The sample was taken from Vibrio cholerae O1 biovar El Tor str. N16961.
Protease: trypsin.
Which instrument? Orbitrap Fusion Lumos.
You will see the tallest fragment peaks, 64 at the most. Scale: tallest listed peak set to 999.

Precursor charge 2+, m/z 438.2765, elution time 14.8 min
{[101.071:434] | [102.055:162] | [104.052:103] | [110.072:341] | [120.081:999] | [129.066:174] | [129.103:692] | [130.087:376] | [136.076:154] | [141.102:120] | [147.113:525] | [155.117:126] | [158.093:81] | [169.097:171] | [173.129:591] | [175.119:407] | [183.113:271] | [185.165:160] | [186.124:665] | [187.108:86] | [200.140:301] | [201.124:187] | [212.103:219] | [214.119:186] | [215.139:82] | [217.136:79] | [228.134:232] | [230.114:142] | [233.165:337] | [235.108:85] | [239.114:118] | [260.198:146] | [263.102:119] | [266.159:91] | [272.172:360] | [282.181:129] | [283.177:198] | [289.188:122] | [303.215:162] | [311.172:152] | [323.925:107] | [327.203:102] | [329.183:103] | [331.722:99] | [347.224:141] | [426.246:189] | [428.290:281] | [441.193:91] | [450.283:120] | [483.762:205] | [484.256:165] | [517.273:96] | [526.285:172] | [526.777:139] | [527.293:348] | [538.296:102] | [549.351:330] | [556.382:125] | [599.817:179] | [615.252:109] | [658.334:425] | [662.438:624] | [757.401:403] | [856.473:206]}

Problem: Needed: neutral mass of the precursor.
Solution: First m/z − 1.00728, then × 2: 874.538 Da.

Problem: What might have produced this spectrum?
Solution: NVIVFKR 95%

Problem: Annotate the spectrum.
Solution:
ion	m/z
y1	175.119
y2	303.215
y3	450.283
y4	549.351
y5	662.438
y5^2	331.722
b2	214.119
b3	327.203
y1-NH3	158.093
a2	186.124
imm(F)	120.081